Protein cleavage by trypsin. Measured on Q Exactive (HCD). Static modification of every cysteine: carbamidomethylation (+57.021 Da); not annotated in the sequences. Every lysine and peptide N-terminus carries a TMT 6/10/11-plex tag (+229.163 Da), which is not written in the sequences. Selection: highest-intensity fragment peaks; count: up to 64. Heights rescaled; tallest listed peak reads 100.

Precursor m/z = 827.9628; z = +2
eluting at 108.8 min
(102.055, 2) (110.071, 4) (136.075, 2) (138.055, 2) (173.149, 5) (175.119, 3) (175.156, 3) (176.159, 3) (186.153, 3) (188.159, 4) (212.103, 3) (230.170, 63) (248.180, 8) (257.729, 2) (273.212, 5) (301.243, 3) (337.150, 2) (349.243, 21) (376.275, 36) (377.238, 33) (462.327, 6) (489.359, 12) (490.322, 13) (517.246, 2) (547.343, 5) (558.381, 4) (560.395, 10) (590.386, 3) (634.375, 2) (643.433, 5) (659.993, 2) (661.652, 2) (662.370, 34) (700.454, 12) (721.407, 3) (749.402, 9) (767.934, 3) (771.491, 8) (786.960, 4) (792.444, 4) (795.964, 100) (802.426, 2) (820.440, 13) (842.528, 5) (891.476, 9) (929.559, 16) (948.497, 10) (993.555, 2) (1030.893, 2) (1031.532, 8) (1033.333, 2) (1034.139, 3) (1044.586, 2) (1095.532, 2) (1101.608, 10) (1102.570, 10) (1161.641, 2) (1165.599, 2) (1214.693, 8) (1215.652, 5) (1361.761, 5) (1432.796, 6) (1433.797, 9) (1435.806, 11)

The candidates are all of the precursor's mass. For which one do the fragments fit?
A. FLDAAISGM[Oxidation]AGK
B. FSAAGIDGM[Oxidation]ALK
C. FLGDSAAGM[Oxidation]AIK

Answer: C
Totals of matched b and y ions: 4 for A, 7 for B and 14 for C.

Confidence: 0.99
Peak annotations:
376.275: y1
489.359: y2
560.395: y3
993.555: y8
1165.599: y10
377.238: b1
490.322: b2
547.343: b3
662.370: b4
749.402: b5
820.440: b6
891.476: b7
948.497: b8
1095.532: b9
643.433: y4-CH4SO
700.454: y5-CH4SO
771.491: y6-CH4SO
842.528: y7-CH4SO
929.559: y8-CH4SO
1044.586: y9-CH4SO
1101.608: y10-CH4SO
1214.693: y11-CH4SO
802.426: b6-H2O
1031.532: b9-CH4SO
1102.570: b10-CH4SO
1215.652: b11-CH4SO
349.243: a1
462.327: a2
634.375: a4
721.407: a5
792.444: a6
795.964: precursor-CH4SO++
230.170: intact tag